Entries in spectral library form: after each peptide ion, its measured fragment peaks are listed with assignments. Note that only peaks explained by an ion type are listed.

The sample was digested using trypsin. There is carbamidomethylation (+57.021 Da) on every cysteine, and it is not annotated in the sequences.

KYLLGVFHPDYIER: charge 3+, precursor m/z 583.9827
792.386 Th, 100 <y6>
110.071 Th, 42 <imm(H)>
136.076 Th, 32 <imm(Y)>
580.307 Th, 30 <y4>
175.119 Th, 27 <y1>
120.081 Th, 26 <imm(F)>
929.446 Th, 22 <y7>
1076.511 Th, 21 <y8>
249.159 Th, 19 <int YL-CO>
729.889 Th, 18 <y12²⁺>
616.803 Th, 16 <y10²⁺>
673.349 Th, 16 <y11²⁺>
396.697 Th, 14 <y6²⁺>
695.335 Th, 12 <y5>
277.154 Th, 12 <int YL>
247.144 Th, 11 <int VF>
1232.604 Th, 10 <y10>
285.134 Th, 9 <int FH>
284.196 Th, 9 <int LLG>
465.226 Th, 9 <y7²⁺>
199.180 Th, 9 <int LL-CO>
811.922 Th, 9 <y13²⁺ 13C>
811.418 Th, 8 <y13²⁺>
821.487 Th, 7 <b7>
171.112 Th, 7 <int LG>
538.760 Th, 7 <y8²⁺>
257.139 Th, 6 <int FH-CO>
417.246 Th, 6 <y3>
227.175 Th, 6 <int LL>
441.225 Th, 6 <int GVFH>
185.091 Th, 6 <int PD-CO>
213.086 Th, 6 <int PD>
456.220 Th, 6 <y7-H2O²⁺>
270.180 Th, 5 <int LGV>
102.055 Th, 5 <imm(E)>
275.139 Th, 5 <b2-NH3>
Estimated confidence: very strong

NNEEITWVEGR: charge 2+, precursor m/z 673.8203
747.377 Th, 100 <y6>
860.458 Th, 74 <y7>
989.502 Th, 53 <y8>
646.330 Th, 40 <y5>
1118.546 Th, 37 <y9>
229.093 Th, 35 <b2>
232.140 Th, 30 <y2>
460.251 Th, 26 <y4>
212.066 Th, 23 <b2-NH3>
358.135 Th, 21 <b3>
341.108 Th, 20 <b3-NH3>
361.182 Th, 19 <y3>
175.119 Th, 14 <y1>
470.150 Th, 14 <b4-NH3>
487.177 Th, 11 <b4>
971.492 Th, 9 <y8-H2O>
244.093 Th, 9 <int NE>
159.092 Th, 6 <imm(W)>
373.135 Th, 6 <int NEE>
1100.536 Th, 6 <y9-H2O>
215.139 Th, 5 <int IT>
216.097 Th, 5 <int NE-CO>
197.128 Th, 5 <int IT-H2O>
259.092 Th, 4 <int EE>
187.144 Th, 4 <int IT-CO>
102.055 Th, 4 <imm(E)>
Estimated confidence: very strong